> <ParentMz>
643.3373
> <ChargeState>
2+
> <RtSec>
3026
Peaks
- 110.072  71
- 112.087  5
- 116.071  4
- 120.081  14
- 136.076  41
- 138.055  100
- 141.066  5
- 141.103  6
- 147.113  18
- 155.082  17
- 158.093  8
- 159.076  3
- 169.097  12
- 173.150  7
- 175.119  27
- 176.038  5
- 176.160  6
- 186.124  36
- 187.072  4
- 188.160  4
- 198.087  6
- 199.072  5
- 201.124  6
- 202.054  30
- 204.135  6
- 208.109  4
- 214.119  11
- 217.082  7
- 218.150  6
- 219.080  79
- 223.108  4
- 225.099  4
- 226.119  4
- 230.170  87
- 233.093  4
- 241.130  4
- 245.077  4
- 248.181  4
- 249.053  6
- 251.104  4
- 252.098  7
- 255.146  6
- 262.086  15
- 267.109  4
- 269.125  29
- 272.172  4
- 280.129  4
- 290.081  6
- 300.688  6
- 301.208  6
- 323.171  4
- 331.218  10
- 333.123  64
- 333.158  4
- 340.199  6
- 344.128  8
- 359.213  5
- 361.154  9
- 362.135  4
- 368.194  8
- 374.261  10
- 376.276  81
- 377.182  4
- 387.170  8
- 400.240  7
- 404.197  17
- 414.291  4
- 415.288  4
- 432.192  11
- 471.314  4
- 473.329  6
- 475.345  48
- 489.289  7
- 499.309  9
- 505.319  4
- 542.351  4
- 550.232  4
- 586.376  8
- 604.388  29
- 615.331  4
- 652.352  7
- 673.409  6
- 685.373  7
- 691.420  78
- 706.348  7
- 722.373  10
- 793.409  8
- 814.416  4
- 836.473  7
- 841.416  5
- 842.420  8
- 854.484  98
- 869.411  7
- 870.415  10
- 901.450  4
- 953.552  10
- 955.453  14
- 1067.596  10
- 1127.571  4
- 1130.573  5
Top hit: AM[Oxidation]NVYSEVK[TMT6plex]
Probability correct: 99%
Could also be: n/a
Elemental formula: C53[13C]4H93N12[15N]O18S | Theoretical neutral mass: 1284.6587 Da | Cleavages seen: 7 of 8 | From protein: ATP synthase subunit b, mitochondrial (ATPsynB, Q94516) | Location: 176-184 | Taxon: Drosophila melanogaster | Measured neutral mass: 1284.660 Da
Peaks accounted for: y5 = 854.484, cleaved tag = 230.170, y1 = 376.276, b2 = 219.080, y4 = 691.420, b3 = 333.123, y2 = 475.345, immonium Y = 136.076, b3-CH4SO = 269.125, y3 = 604.388, a4 = 404.197, b2-CH4SO = 155.082, b4 = 432.192, y6 = 953.552, y7 = 1067.596, M[Oxidation]NV internal = 361.154, y3-H2O = 586.376, b4-CH4SO = 368.194, y5-H2O = 836.473, y4-H2O = 673.409, NVY internal = 377.182

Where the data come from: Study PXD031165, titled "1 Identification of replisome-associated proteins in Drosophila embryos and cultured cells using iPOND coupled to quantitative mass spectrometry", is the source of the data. The sample was obtained from Drosophila melanogaster. Recorded for this sample: extract: iPOND streptavidin pull-down of EdU-labelled nascent chromatin; multiplexed conditions: EdU pulse and thymidine chase replicates. The protease used was trypsin. For these spectra the fragmentation method was HCD.